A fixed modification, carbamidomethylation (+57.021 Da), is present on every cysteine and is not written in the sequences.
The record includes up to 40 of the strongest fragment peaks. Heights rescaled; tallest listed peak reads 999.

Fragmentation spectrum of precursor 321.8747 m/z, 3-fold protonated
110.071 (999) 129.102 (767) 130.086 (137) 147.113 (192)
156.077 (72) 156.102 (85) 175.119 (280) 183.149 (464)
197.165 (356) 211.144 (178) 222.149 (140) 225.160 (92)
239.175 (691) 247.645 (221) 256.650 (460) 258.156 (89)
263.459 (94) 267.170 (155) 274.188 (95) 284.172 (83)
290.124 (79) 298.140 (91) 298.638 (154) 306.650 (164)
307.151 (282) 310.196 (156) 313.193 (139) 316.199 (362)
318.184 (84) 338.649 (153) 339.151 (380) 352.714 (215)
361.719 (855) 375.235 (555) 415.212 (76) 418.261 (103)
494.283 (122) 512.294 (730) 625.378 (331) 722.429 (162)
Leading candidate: KIPLHTVR
Estimated probability: 99%
PTMs: none; Elemental formula: C44H78N14O10; Mass error: -0.3 ppm; Intensity explained: 59%; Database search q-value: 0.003; Precursor neutral mass: 962.602 Da; Specificity: one end was not made by the enzyme; Order taken from the database: none
What each peak is: immonium H = 110.07 | y1 = 175.12 | internal IP-28 = 183.15 | internal IP = 211.14 | b2-17 = 225.16 | y4-18(2+) = 247.65 | y4(2+) = 256.65 | y2 = 274.19 | y5(2+) = 313.19 | p-17(3+) = 316.20 | y6-18(2+) = 352.71 | y6(2+) = 361.72 | y3 = 375.24 | y7(2+) = 418.26 | y4-18 = 494.28 | y4 = 512.29 | y5 = 625.38 | y6 = 722.43

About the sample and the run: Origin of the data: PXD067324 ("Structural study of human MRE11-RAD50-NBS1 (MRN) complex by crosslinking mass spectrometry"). The sample originates from Homo sapiens. Recorded for this sample: material: purified recombinant MRN complex with ATM and DNA; strain: Expi293F (expression host); treatment: BS3 crosslinking with 80 bp dsDNA, ATP and ATM; extract: in-gel trypsin digest. Protease for the digest: trypsin. Measurements were performed with Orbitrap Exploris 480 as the instrument. Peaks come from MaxQuant's processed lists, in which most multiply charged fragments are given as 1+.